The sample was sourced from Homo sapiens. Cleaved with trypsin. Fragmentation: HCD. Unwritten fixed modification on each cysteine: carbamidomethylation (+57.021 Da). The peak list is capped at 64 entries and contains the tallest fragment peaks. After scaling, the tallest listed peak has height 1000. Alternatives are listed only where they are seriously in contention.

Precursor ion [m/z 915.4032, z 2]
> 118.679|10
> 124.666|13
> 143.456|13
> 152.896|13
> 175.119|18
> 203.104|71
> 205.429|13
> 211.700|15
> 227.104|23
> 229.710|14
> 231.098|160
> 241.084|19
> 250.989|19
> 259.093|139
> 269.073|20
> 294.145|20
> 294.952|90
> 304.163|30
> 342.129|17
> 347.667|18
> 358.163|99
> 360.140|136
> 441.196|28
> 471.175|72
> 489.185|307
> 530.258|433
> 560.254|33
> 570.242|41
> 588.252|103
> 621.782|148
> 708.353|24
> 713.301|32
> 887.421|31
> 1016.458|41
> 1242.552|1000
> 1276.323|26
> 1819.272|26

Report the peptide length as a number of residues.
Residue count: 15.

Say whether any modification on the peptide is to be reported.
No.

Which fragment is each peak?
y1+ +R 175.119
y2+ +E 304.163
y4+ +PE 530.258
y7+ +ELD 887.421
y8+ +E 1016.458
y10+ +PE 1242.552
y10++ 621.782
b2+ +TE 231.098
b3+ +E 360.140
b4+ +E 489.185
b5+ +V 588.252
b3-H2O+ 342.129
b4-H2O+ 471.175
b5-H2O+ 570.242
a2+ 203.104
a5+ 560.254
int PE 227.104
int EE-H2O 241.084
int EE 259.093
int EEV 358.163
int PEEELD 713.301

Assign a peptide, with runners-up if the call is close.
TEEEVPEEELDPEER
Estimated confidence: secure
Also possible: -

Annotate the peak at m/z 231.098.
The peak at m/z 231.098 belongs to b2+, i.e. the first 2 residues (TE), charge 1+.

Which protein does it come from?
AT-rich interactive domain-containing protein 4A (ARID4A, P29374), residues 298 to 312.

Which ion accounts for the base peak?
Ion y10+ is the peak at m/z 1242.552: the last 10 residues (PEEELDPEER), charge 1+.

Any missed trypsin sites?
The peptide contains none.